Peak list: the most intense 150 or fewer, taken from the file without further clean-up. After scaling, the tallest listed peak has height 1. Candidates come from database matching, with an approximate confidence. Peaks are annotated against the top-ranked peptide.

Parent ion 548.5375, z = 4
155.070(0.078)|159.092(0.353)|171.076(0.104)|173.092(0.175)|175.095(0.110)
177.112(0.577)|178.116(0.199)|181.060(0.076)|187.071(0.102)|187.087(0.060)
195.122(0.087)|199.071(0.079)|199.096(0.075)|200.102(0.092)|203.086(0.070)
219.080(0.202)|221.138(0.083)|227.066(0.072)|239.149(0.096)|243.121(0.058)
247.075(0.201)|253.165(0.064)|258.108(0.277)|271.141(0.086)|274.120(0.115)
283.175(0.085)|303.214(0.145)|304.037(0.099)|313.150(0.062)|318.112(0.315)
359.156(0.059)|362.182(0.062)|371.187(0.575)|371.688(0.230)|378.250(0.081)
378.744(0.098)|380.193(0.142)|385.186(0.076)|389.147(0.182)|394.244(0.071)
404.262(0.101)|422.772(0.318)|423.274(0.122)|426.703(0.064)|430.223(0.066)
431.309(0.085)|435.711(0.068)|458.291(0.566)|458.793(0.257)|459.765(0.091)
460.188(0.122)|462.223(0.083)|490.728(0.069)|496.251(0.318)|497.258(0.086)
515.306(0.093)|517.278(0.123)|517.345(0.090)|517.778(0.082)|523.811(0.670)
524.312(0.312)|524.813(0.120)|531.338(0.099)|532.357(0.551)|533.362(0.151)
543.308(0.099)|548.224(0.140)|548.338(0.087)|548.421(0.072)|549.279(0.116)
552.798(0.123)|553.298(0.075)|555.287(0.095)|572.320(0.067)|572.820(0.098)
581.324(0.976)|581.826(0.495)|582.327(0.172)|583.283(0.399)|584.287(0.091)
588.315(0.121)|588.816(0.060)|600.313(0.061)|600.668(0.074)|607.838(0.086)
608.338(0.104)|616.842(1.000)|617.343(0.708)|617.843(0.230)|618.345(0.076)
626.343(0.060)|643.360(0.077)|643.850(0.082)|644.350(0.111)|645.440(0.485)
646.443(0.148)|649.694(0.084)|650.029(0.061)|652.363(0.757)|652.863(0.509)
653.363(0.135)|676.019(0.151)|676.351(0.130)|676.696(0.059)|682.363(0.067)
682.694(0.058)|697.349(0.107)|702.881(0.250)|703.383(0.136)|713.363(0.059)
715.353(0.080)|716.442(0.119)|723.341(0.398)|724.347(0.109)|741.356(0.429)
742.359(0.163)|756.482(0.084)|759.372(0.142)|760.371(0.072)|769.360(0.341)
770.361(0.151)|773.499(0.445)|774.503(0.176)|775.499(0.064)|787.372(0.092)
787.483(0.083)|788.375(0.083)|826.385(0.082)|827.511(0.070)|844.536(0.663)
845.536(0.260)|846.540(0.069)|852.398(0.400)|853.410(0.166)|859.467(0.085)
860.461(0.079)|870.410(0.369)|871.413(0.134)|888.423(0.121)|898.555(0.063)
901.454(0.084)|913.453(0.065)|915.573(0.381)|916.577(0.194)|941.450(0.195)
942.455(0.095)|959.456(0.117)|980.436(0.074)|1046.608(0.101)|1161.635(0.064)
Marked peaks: y2 303.214, y3 431.309, y4 532.357, y5 645.440, y6 773.499, y7 844.536, y7^2 422.772, y8 915.573, y8^2 458.291, y9 1046.608, y9^2 523.811, y10 1161.635, y10^2 581.324, y11^2 616.842, y12^2 652.363, y13^2 702.881, y17^3 649.694, b6 787.372, b7 888.423, b8 959.456, y6-H2O^2 378.250, y6-NH3^2 378.744, y7-NH3 827.511, y8-NH3 898.555, y10-H2O^2 572.320, y11-H2O^2 607.838, y12-H2O^2 643.360, y12-NH3^2 643.850, b2-H2O 227.066, b4-H2O 496.251, b5-H2O 583.283, b6-H2O 769.360, b6-H2O^2 385.186, b7-H2O 870.410, b7-H2O^2 435.711, b8-H2O 941.450, int. TA 173.092, int. AD 187.071, int. AQ 200.102, int. MA 203.086, int. DM-CO 219.080, int. DM 247.075, int. AAD 258.108, int. AAQ 271.141, int. SW 274.120, int. ADM 318.112, int. TAAD 359.156, int. AADM 389.147, int. RSW 430.223, int. LRSW 543.308, imm W 159.092, y7^2 iso1 423.274, y8^2 iso1 458.793, b4-H2O iso1 497.258, y9^2 iso1 524.312, y9^2 iso2 524.813, y4 iso1 533.362, y10^2 iso1 581.826, y10^2 iso2 582.327, b5-H2O iso1 584.287, y11-H2O^2 iso1 608.338, y11^2 iso1 617.343, y11^2 iso2 617.843, y11^2 iso3 618.345, y12-NH3^2 iso1 644.350, y5 iso1 646.443, y17^3 iso1 650.029, y12^2 iso1 652.863, y12^2 iso2 653.363, y13^2 iso1 703.383, b6-H2O iso1 770.361, y6 iso1 774.503, y6 iso2 775.499, b6 iso1 788.375, y7 iso1 845.536, y7 iso2 846.540, b7-H2O iso1 871.413, y8 iso1 916.577, b8-H2O iso1 942.455
What it could be:
  EDLRSWTAADMAAQITKRK (confidence 0.99)
Chemical formula: C93H155N29O30S
Calculated monoisotopic mass: 2190.1215 Da
Error: -0.3 ppm
Explained intensity: 68%
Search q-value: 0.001
Order taken from the database: E1-D2, L3-W6, R18-K19

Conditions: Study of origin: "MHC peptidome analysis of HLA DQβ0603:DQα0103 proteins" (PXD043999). Sample organism: Homo sapiens. Sample conditions: material: EBV-transformed B cell line, HLA-DQ peptidome. Protease treatment was omitted before the peptides were measured. MS2 spectra: HCD, acquired on Q Exactive.